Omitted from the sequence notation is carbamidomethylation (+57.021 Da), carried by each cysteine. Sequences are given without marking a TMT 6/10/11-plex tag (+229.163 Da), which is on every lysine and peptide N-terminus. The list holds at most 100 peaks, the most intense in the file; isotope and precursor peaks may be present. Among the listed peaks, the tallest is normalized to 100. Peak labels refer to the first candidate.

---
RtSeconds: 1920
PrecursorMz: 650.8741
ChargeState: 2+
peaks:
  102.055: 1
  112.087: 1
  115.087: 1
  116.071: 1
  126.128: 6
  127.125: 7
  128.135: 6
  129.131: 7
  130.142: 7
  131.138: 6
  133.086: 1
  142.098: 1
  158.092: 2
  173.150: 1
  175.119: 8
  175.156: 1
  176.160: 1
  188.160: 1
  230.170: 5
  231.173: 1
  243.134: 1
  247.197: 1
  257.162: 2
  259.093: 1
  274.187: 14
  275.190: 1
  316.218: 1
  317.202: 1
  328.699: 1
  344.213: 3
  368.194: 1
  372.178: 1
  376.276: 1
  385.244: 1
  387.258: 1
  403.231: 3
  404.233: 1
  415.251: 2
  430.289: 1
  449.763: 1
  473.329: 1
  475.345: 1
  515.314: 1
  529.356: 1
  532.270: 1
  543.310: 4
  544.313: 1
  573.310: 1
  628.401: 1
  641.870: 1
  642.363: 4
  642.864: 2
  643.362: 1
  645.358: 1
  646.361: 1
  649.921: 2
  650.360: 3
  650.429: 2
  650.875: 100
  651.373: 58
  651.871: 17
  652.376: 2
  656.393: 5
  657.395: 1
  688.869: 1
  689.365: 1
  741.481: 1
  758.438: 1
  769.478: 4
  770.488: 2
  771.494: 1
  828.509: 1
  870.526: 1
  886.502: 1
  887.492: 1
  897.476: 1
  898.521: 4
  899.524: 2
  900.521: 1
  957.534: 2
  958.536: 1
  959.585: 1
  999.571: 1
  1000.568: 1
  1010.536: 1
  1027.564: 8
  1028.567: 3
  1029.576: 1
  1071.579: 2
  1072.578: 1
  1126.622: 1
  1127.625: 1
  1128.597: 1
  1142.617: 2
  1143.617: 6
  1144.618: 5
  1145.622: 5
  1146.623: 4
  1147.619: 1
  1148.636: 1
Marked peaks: 102.055 imm(E), 112.087 imm(R-NH3), 126.128 reporter ion, 127.125 reporter ion, 128.135 reporter ion, 129.131 reporter ion, 130.142 reporter ion, 131.138 reporter ion, 158.092 y1-NH3, 175.119 y1, 230.170 whole tag, 231.173 whole tag 13C, 243.134 internal LE, 257.162 y2-NH3, 259.093 internal EE, 274.187 y2, 275.190 y2 13C, 316.218 a1, 344.213 b1, 372.178 internal LEE, 387.258 a2, 403.231 y3, 404.233 y3 13C, 415.251 b2, 515.314 a3, 532.270 y4, 543.310 b3, 544.313 b3 13C, 628.401 a4, 641.870 precursor-H2O 2+, 642.363 precursor-NH3 2+, 642.864 precursor-NH3 2+ 13C, 643.362 precursor-NH3 2+ 13C2, 645.358 y5, 646.361 y5 13C, 650.875 precursor 2+, 651.373 precursor 2+ 13C, 651.871 precursor 2+ 13C2, 652.376 precursor 2+ 13C3, 656.393 b4, 657.395 b4 13C, 741.481 a5, 758.438 y6, 769.478 b5, 770.488 b5 13C, 771.494 b5 13C2, 870.526 a6, 886.502 y7, 898.521 b6, 899.524 b6 13C, 900.521 b6 13C2, 957.534 y8, 958.536 y8 13C, 999.571 a7, 1000.568 a7 13C, 1010.536 b7-NH3, 1027.564 b7, 1028.567 b7 13C, 1029.576 b7 13C2, 1126.622 b8, 1127.625 b8 13C
Call: NAQLLEEVR, high, 99%
Mods: only the fixed ones | Elemental formula: C53[13C]4H98N15[15N]O18 | Monoisotopic mass: 1299.7350 Da | Mass error: -1.0 ppm | Bond coverage: 8 of 8 | Protein match: ERC protein 2 (Erc2, Q6PH08) | Protein's organism: Mus musculus | Precursor neutral mass: 1299.734 Da

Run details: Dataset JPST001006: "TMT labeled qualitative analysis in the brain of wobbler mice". This one is from Mus musculus. The study compares brain proteomes of wobbler mice, a model of amyotrophic lateral sclerosis (ALS), with wild-type littermates. Samples were TMT-labelled, pooled and fractionated at high pH; each run is one fraction of the pooled mixture. Recorded for this sample: material: brain; tmt mix: wobbler and wild type; fraction: 5. Proteins were cut into peptides with trypsin. The instrument used was Q Exactive.